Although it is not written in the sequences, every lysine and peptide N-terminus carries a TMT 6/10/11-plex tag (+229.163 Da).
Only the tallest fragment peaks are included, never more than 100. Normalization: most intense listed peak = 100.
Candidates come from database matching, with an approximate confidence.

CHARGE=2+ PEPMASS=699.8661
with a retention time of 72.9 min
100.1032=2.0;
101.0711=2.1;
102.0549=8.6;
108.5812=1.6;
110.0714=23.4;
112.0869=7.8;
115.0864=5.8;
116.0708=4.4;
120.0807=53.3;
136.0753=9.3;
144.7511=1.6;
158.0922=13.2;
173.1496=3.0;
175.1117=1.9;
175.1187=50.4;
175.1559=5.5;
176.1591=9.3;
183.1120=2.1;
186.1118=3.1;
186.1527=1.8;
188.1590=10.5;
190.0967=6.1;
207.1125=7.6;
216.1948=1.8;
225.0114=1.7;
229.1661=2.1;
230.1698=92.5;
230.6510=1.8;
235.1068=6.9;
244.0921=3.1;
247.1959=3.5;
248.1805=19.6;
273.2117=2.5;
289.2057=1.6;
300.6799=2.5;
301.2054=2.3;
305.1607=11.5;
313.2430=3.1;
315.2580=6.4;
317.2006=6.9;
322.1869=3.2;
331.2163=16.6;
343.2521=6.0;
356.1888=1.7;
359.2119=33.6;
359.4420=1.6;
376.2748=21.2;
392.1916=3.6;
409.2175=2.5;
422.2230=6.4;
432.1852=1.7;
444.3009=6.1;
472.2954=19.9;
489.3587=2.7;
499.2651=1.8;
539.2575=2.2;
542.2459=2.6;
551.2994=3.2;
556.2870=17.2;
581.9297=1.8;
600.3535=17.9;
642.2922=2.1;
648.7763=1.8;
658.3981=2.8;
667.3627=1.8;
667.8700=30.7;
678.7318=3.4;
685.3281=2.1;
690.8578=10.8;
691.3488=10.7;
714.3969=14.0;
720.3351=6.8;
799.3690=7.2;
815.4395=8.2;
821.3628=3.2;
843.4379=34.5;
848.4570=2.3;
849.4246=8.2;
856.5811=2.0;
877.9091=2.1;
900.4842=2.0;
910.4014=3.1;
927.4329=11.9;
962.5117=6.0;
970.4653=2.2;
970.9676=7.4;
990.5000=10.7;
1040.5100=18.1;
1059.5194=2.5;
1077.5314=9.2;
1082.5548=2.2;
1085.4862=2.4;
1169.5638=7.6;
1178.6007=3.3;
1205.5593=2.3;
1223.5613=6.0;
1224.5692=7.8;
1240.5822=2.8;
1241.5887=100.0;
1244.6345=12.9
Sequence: EIQNEFSFR (firm, 99%)
Modifications: only the fixed ones; Molecular formula: C60[13C]4H96N15[15N]O19; Explained intensity: 56%; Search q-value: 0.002; Protein match: Exported protein 3 (PF3D7_1024800, Q8IJF6); Species: Plasmodium falciparum; Residues whose order the peaks leave open: none
Annotation: 230.1698 = tag ion; 120.0807 = Imm-F; 175.1187 = y1; 843.4379 = b5; 359.2119 = b1; 472.2954 = b2; 1040.5100 = y8; 600.3535 = b3; 556.2870 = y4; 331.2163 = a1; 714.3969 = b4; 158.0922 = y1-17; 927.4329 = y7; 305.1607 = y2-17; 690.8578 = parent-18^2+; 691.3488 = parent-17^2+; 990.5000 = b6; 1077.5314 = b7; 102.0549 = Imm-E; 815.4395 = a5; 112.0869 = Imm-R-17; 207.1125 = int(FS-28); 799.3690 = y6; 235.1068 = int(FS); 444.3009 = a2; 962.5117 = a6; 392.1916 = y3-17; 322.1869 = y2; 910.4014 = y7-17; 244.0921 = int(NE); 1059.5194 = b7-18; 409.2175 = y3; 539.2575 = y4-17; 101.0711 = Imm-Q; 685.3281 = y5; 356.1888 = int(IQN)

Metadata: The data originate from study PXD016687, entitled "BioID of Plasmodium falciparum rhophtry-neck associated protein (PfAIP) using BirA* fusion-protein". Origin (species): Plasmodium falciparum. Digest: trypsin.